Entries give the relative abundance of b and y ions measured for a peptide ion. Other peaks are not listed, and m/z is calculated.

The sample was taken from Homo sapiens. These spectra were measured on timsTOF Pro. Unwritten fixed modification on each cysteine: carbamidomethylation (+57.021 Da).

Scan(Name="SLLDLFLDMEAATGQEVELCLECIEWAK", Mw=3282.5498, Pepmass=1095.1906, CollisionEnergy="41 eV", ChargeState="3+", mass_to_charge=[404.2292,429.2344,533.2719,542.3184,604.7756,689.3868,802.4709,806.3865,935.4291,1018.4768,1048.5132,1321.6279,1450.6705], I=[50,100,36,40,23,29,22,60,21,62,40,39,57], label=["y3","b4","y4","b5","y9++","b6","b7","y6","y7","y17++","y8","y10","y11"])

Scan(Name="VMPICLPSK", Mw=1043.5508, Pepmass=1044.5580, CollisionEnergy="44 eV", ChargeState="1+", mass_to_charge=[444.2816,604.3123,714.3677,811.4205,814.4492,898.4525], I=[86,65,95,58,72,100], label=["y4","y5","b6","b7","y7","b8"])

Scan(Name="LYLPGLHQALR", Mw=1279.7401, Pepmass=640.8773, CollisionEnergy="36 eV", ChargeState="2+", mass_to_charge=[359.2401,487.2915,487.2987,624.3576,737.4417,794.4559,794.4631,891.5159,1004.6000], I=[39,54,46,21,19,23,26,100,11], label=["y3","b4","y4","y5","y6","b7","y7","y8","y9"])

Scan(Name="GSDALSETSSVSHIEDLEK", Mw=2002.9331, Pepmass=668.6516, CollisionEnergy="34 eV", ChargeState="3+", mass_to_charge=[260.0877,331.1248,389.2395,444.2089,485.7456,504.2664,531.2409,535.2798,578.7958,622.3119,633.3090,660.2835,672.8357,686.3230,737.3570,746.3931,780.8730,837.4150,872.9336,883.4520,929.4211,930.4471,970.4840,1069.5524,1156.5845,1243.6165,1344.6642], I=[33,38,37,18,35,39,3,29,24,47,34,30,34,18,32,34,100,41,34,29,22,16,37,25,19,22,18], label=["b3","b4","y3","b5","y8++","y4","b6","y9++","y10++","y11++","y5","b7","y12++","b14++","y13++","y6","y14++","y15++","y16++","y7","b18++","y17++","y8","y9","y10","y11","y12"])

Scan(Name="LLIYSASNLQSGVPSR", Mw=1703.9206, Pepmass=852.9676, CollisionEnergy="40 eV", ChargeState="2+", mass_to_charge=[340.2595,359.2037,458.2722,503.3228,515.2936,590.3548,602.3256,661.3920,730.3842,748.4240,843.4683,1202.6124], I=[53,51,57,68,93,30,56,14,65,39,100,51], label=["b3","y3","y4","b4","y5","b5","y6","b6","y7","b7","y8","y12"])

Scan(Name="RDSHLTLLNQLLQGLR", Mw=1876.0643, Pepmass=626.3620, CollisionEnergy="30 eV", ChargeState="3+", mass_to_charge=[248.6168,345.2245,355.6826,359.1674,412.2247,468.7667,473.2831,496.2263,525.7881,584.3641,586.3671,589.8174,609.3104,646.3595,699.4512,710.3580,766.9308,795.4415,823.4421,827.5098,936.5261,941.5527,1050.5691,1054.6367,1167.7208,1178.6277], I=[3,30,100,40,35,65,33,54,31,39,43,83,20,54,97,50,46,40,53,19,64,66,20,16,57,14], label=["b4++","y3","b6++","b3","b7++","b8++","y4","b4","b9++","y10++","y5","b10++","b5","b11++","y6","b6","b13++","b14++","b7","y7","b8","y8","b9","y9","y10","b10"])

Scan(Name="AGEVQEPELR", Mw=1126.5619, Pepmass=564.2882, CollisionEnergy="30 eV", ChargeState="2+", mass_to_charge=[258.1085,288.2030,357.1768,417.2456,485.2354,514.2984,643.3409,771.3995,840.3734,870.4680,953.4575,999.5106,1056.5320], I=[29,19,35,25,19,82,30,100,20,24,17,14,32], label=["b3","y2","b4","y3","b5","y4","y5","y6","b8","y7","b9","y8","y9"])

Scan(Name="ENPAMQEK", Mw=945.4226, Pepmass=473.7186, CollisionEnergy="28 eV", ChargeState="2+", mass_to_charge=[276.1554,404.2140,535.2545,606.2916,703.3444,817.3873], I=[70,72,100,66,73,60], label=["y2","y3","y4","y5","y6","y7"])

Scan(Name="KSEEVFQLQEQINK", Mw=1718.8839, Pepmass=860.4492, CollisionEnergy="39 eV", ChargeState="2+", mass_to_charge=[374.2398,474.2195,502.2984,573.2878,631.3409,720.3563,759.3995,848.4149,872.4836,961.4989,1000.5422,1147.6106,1218.6001,1459.7427,1573.7856], I=[53,100,54,63,35,72,34,37,78,36,32,18,52,49,39], label=["y3","b4","y4","b5","y5","b6","y6","b7","y7","b8","y8","y9","b10","b12","b13"])

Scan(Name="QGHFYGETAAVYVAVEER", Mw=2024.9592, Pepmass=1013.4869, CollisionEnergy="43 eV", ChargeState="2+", mass_to_charge=[323.1462,433.2041,470.2146,532.2725,603.3097,633.2780,690.2994,702.3781,819.3420,865.4414,920.3897,964.5098,991.4268,1035.5470,1062.4640,1106.5841,1161.5323,1207.6317,1324.5957,1393.6958,1494.7012], I=[100,53,38,41,45,32,42,42,39,44,27,18,20,33,24,21,41,35,26,27,26], label=["b3","y3","b4","y4","y5","b5","b6","y6","b7","y7","b8","y8","b9","y9","b10","y10","b11","y11","b12","y13","b14"])

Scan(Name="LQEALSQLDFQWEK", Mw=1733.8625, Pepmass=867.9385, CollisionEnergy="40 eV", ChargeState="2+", mass_to_charge=[242.1499,371.1925,442.2296,462.2347,555.3137,642.3457,770.4043,852.3887,965.4727,1093.5312,1145.5837,1180.5634,1293.6473,1364.6844,1493.7271], I=[100,61,56,75,68,98,51,65,42,69,9,58,35,65,53], label=["b2","b3","b4","y3","b5","b6","b7","y6","y7","y8","b10","y9","y10","y11","y12"])

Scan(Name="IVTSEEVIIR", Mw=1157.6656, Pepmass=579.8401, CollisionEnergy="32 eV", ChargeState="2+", mass_to_charge=[288.2030,401.2395,401.2871,500.3555,530.2820,629.3981,659.3246,758.3931,758.4407,845.4727,946.5204,1045.5887], I=[4,23,29,35,4,53,14,9,22,22,100,40], label=["y2","b4","y3","y4","b5","y5","b6","b7","y6","y7","y8","y9"])

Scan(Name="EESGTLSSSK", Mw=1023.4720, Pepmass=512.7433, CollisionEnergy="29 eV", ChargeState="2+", mass_to_charge=[321.1768,408.2089,504.1936,521.2930,622.3406,679.3621,766.3941], I=[52,71,68,33,89,70,100], label=["y3","y4","b5","y5","y6","y7","y8"])